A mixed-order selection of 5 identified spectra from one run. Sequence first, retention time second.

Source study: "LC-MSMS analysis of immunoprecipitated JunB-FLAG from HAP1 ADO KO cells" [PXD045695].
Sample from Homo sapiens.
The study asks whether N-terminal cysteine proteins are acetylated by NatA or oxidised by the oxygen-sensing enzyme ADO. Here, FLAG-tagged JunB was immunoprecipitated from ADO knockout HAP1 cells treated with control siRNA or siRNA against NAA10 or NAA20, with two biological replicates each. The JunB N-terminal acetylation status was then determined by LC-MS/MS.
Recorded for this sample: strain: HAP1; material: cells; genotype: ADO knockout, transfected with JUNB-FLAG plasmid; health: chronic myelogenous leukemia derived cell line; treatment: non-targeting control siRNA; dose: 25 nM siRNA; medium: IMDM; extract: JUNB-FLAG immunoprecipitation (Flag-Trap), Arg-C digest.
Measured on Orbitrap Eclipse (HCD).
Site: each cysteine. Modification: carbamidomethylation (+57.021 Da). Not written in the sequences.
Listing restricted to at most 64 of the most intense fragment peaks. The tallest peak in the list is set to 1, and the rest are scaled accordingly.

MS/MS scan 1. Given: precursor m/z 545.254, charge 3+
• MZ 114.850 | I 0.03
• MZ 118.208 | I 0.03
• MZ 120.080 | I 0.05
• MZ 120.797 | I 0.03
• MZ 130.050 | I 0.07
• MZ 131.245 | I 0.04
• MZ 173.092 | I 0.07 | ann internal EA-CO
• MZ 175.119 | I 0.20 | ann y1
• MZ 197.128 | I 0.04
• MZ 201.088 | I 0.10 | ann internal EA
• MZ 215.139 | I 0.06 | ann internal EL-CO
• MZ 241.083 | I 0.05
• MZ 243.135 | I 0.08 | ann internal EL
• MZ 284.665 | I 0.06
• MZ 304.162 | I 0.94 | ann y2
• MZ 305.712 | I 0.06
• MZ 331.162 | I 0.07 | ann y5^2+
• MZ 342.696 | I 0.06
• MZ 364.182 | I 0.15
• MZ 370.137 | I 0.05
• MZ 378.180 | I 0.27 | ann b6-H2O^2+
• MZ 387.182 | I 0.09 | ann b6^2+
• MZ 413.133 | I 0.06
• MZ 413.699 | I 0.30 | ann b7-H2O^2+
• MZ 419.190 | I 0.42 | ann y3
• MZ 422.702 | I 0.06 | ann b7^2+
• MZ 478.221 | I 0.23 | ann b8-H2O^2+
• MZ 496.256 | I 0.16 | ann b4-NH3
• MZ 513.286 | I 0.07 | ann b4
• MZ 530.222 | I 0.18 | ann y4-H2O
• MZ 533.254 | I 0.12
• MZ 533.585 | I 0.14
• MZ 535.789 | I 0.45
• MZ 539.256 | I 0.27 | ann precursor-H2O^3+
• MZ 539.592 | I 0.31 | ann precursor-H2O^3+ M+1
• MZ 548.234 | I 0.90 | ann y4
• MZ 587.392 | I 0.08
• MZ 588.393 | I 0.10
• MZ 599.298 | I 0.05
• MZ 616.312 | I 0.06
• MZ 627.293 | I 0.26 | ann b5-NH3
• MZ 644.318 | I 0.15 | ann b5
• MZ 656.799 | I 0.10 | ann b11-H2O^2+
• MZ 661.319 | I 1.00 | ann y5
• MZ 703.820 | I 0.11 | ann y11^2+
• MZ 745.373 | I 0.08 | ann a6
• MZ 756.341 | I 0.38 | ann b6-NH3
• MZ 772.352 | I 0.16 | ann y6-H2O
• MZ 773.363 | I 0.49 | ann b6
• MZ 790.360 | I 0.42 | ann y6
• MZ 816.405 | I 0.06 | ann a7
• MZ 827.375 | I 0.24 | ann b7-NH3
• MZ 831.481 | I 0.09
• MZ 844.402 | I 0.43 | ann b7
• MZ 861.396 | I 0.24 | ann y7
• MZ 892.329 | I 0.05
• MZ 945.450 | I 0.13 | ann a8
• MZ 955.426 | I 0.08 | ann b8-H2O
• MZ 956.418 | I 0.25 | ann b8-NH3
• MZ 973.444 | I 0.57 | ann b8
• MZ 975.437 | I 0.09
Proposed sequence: QVREMEAELEDER, confident
Recorded at 31.2 min

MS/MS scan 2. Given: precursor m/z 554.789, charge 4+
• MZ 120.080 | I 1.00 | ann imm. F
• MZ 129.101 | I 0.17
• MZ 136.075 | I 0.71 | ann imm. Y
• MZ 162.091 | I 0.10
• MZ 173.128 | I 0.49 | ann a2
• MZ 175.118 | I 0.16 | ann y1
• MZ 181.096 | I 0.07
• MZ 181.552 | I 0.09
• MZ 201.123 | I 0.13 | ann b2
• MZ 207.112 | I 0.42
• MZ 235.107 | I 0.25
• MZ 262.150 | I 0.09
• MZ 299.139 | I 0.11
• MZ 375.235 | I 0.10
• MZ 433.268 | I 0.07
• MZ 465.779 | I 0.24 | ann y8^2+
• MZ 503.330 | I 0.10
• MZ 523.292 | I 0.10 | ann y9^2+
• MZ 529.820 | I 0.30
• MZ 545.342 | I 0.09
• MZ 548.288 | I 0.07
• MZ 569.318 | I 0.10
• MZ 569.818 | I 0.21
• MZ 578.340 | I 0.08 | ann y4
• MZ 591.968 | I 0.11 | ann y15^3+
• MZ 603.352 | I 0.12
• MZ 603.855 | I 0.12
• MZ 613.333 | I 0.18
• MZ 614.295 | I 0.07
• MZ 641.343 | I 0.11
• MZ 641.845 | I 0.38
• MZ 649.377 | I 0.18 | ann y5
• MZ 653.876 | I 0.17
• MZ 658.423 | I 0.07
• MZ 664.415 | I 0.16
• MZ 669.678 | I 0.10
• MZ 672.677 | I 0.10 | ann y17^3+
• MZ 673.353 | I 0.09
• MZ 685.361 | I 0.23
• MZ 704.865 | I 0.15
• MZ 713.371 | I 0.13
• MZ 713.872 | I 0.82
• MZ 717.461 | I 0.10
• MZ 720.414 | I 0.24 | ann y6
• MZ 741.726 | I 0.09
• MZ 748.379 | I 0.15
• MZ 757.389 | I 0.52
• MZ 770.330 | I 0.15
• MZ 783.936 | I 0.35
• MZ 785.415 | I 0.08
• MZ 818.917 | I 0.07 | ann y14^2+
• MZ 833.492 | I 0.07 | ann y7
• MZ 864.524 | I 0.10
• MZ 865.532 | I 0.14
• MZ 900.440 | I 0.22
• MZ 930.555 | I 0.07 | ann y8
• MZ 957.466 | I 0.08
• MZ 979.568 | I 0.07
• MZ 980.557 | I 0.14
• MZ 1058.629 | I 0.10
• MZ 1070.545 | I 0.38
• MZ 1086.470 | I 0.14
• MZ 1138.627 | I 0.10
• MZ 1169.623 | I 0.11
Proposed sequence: TVLEHYALEDDPLAAFKQR, confident
Recorded at 56.2 min

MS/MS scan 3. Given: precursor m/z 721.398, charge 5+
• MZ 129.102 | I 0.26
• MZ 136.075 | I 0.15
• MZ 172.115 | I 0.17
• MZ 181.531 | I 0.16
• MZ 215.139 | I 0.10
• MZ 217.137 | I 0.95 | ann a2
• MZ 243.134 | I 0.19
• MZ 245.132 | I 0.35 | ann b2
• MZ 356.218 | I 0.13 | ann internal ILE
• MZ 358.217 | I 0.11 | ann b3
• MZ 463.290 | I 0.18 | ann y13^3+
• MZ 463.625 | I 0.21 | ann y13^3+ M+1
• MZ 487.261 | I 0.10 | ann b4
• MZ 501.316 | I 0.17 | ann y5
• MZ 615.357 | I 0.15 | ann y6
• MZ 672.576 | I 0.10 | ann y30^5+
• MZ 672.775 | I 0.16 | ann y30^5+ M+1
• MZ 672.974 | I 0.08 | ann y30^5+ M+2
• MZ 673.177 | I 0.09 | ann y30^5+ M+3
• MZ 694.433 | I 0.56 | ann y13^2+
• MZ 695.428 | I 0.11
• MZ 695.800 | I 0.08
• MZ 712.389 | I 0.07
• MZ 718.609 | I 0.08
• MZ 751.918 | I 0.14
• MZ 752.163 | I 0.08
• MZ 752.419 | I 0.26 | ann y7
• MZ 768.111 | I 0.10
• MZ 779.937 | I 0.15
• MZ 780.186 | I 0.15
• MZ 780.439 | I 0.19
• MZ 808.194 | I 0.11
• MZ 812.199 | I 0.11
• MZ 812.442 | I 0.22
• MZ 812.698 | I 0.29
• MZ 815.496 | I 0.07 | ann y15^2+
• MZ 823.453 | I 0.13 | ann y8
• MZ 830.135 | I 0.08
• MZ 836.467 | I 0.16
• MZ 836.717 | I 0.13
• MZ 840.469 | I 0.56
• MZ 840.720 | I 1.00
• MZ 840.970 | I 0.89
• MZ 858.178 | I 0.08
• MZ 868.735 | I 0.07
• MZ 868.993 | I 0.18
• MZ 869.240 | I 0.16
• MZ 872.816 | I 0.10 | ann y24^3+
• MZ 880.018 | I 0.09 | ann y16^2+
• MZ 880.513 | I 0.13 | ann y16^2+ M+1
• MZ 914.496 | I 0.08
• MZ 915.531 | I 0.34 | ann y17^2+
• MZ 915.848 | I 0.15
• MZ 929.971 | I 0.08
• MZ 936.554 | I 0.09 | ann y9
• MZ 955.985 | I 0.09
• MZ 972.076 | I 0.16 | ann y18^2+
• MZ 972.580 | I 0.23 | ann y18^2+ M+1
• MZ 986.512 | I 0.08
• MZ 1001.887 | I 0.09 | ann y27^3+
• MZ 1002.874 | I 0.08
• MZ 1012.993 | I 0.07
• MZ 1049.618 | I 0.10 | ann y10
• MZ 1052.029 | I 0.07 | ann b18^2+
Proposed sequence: MILEIMQKEADETKLAEEIPLKILAHNGLVGR, confident
Recorded at 65.7 min

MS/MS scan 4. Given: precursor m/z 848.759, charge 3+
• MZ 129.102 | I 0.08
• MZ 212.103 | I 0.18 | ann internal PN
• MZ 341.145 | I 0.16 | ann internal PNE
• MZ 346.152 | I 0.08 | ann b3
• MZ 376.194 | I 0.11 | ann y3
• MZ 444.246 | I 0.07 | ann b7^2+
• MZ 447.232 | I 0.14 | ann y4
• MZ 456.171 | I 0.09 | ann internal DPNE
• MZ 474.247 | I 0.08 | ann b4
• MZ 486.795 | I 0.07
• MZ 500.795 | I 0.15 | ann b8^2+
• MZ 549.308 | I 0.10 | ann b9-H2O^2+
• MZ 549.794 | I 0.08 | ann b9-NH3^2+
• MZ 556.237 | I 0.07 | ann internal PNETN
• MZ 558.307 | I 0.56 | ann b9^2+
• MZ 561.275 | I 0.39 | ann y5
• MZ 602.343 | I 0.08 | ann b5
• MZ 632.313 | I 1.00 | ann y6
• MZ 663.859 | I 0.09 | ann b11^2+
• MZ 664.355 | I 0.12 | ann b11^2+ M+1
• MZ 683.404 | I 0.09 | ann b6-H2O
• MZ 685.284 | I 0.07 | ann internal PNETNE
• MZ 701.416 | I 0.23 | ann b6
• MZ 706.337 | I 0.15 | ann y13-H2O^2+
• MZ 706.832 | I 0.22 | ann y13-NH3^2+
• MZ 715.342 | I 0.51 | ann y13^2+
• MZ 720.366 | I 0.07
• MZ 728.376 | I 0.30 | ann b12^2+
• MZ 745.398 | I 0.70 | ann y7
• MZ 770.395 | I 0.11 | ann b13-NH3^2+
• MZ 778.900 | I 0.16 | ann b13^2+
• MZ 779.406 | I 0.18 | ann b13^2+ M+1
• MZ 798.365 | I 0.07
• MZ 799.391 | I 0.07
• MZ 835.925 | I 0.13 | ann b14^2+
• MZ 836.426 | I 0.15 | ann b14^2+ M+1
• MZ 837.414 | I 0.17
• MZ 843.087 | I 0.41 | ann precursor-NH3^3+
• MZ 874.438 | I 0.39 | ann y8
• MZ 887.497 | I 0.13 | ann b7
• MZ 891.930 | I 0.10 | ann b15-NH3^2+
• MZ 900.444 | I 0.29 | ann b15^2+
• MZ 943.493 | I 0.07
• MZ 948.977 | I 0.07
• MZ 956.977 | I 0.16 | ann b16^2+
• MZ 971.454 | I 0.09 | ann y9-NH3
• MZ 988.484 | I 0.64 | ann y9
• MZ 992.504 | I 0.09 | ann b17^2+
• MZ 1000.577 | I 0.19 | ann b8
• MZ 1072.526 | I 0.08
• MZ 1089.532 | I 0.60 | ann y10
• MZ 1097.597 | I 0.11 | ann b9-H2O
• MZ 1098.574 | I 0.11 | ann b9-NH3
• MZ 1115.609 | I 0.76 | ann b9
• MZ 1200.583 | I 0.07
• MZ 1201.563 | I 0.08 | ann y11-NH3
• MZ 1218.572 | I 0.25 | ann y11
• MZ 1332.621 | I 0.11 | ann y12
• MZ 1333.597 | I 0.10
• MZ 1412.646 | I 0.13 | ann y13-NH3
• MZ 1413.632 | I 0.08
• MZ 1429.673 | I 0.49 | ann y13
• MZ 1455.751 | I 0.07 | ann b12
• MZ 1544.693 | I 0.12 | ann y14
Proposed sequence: CGKKKVWLDPNETNEIANANSR, confident
Recorded at 29.5 min

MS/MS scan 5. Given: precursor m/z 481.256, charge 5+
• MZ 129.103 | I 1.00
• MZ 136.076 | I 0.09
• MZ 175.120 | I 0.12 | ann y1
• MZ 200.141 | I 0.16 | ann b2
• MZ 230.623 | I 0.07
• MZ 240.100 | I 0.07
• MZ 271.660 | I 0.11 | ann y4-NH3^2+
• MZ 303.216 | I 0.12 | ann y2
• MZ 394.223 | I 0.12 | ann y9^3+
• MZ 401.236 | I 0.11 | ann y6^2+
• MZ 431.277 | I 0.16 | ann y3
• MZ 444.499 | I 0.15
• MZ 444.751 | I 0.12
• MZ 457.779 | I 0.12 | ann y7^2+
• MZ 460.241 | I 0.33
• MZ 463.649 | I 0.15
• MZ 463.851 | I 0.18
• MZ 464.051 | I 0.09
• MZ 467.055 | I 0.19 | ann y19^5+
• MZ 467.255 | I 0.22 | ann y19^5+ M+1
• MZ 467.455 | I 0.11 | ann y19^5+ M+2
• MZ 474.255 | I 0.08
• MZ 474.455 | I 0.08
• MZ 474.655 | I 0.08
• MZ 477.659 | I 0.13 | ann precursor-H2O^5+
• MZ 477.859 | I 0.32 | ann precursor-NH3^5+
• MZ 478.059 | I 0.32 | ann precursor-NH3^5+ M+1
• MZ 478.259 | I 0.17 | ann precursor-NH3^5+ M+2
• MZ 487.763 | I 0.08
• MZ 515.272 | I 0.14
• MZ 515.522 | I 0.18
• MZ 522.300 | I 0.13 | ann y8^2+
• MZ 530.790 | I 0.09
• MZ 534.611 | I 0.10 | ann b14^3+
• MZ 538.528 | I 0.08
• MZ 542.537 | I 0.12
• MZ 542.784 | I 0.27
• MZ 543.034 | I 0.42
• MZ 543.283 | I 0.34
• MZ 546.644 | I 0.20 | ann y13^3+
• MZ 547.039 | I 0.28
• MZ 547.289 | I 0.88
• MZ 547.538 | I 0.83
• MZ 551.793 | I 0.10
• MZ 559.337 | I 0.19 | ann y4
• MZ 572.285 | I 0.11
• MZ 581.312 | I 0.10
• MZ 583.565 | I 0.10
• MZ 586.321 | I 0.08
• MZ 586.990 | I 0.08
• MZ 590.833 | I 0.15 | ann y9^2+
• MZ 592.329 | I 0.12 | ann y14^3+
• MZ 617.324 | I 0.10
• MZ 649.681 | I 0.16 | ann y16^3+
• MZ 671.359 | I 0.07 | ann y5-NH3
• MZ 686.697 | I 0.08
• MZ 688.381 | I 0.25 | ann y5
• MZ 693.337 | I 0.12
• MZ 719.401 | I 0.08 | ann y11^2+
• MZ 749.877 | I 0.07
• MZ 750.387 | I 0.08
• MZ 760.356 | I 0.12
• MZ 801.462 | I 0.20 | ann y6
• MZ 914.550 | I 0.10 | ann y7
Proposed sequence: AKQQGDHSLKEHELLEQQKR, confident
Recorded at 17.9 min